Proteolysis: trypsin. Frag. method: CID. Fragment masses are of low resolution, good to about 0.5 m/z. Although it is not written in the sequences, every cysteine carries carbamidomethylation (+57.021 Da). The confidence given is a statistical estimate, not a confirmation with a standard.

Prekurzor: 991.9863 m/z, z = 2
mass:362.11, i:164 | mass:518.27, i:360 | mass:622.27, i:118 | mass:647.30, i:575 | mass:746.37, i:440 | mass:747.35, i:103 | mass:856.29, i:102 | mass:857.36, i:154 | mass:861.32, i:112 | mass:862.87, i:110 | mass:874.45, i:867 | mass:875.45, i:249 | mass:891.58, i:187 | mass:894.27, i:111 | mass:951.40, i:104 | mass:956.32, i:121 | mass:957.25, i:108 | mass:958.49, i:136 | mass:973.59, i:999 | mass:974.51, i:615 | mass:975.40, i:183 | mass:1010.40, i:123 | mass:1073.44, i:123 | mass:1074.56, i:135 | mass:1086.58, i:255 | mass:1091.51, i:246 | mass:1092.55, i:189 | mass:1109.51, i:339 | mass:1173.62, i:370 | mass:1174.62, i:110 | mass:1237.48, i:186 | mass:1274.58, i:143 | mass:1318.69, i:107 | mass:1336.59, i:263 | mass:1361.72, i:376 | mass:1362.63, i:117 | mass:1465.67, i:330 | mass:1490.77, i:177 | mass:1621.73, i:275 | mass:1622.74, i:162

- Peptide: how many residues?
  18 amino acid residues.

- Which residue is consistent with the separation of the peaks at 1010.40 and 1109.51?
  A difference of 99.11 is observed; it matches valine (V), residue mass 99.07.

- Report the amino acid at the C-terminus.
  Lysine (K).

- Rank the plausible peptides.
  SNQYESTSLVQVEGVNTK, firm, 99%

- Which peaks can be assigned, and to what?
  - y3, 362.11
- y5, 518.27
- b5, 622.27
- y6, 647.30
- y7, 746.37
- y7 M+1, 747.35
- y8-NH3, 857.36
- y8, 874.45
- y8 M+1, 875.45
- y16^2+, 891.58
- y9, 973.59
- y9 M+1, 974.51
- b9, 1010.40
- y10, 1086.58
- b10-H2O, 1091.51
- b10-H2O M+1, 1092.55
- b10, 1109.51
- y11, 1173.62
- y11 M+1, 1174.62
- b11, 1237.48
- y12, 1274.58
- b12-H2O, 1318.69
- b12, 1336.59
- y13, 1361.72
- y13 M+1, 1362.63
- b13, 1465.67
- y14, 1490.77
- b15, 1621.73
- b15 M+1, 1622.74

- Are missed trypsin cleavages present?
  No missed cleavages.

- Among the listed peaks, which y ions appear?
  y3, y5, y6, y7, y8, y9, y10, y11, y12, y13, y14 and y16.